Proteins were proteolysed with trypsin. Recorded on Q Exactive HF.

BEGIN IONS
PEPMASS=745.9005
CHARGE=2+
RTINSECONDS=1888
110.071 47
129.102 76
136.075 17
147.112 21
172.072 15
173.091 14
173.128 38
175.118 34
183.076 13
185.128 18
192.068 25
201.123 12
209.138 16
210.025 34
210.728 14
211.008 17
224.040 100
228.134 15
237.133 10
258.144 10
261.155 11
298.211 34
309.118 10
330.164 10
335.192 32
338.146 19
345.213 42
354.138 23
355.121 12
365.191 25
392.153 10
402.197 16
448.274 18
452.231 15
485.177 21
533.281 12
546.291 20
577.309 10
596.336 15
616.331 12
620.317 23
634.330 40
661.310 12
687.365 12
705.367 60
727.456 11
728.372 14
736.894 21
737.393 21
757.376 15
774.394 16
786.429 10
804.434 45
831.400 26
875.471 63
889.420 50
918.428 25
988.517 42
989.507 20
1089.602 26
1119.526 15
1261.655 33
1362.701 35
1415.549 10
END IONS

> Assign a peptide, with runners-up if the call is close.
KTGDTLAVAGPAFSR
Confidence in the match: 0.99
Competing matches: none in contention

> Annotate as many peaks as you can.
875.471 = y9; 705.367 = y7; 804.434 = y8; 634.330 = y6; 1362.701 = y14; 175.118 = y1; 1261.655 = y13; 1089.602 = y11; 737.393 = parent-NH3++; 736.894 = parent-H2O++; 402.197 = b4; 228.134 = internal-VAG; 533.281 = b12-NH3++; 616.331 = b6; 687.365 = b7; 330.164 = internal-DTL; 786.429 = b8; 577.309 = y5

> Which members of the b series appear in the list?
b4, b6, b7 and b8.

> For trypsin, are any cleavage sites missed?
1 altogether: after K1.